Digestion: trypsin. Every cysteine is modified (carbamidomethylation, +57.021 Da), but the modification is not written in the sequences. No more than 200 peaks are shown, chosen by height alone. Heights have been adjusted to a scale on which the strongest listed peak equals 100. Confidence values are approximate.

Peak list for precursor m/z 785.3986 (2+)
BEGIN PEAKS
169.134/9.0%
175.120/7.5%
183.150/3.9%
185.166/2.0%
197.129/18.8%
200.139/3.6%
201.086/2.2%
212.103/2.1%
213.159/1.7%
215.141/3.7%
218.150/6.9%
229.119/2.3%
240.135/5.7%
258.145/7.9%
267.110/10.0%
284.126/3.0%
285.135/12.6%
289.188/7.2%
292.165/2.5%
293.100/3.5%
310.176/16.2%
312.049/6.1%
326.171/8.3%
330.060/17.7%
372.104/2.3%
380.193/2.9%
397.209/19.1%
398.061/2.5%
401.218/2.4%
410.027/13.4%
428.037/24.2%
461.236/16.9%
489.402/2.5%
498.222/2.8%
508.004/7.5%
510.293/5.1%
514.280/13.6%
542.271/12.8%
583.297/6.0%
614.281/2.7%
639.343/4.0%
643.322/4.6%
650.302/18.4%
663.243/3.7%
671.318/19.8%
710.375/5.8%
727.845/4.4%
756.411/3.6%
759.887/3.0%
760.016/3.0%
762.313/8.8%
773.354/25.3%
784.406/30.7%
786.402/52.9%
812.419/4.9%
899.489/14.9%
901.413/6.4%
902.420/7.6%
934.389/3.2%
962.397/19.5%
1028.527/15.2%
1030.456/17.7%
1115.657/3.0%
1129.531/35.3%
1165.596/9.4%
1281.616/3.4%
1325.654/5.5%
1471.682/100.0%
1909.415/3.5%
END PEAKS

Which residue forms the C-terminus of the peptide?
K = lysine.

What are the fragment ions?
[(671.318, "b6"), (461.236, "y5"), (1028.527, "y10"), (899.489, "y9"), (514.280, "a5"), (542.271, "b5"), (1165.596, "y11"), (258.145, "b3"), (289.188, "y3"), (218.150, "y2"), (583.297, "y11++"), (240.135, "b3-H2O"), (643.322, "a6"), (200.139, "y2-H2O"), (1281.616, "b12")]

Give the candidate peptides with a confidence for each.
  GVTFHELPIDGDAAK (99%)

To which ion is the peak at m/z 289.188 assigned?
m/z 289.188 is assigned as y3, that is, the last 3 residues (AAK), charge 1+.

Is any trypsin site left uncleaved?
No missed sites.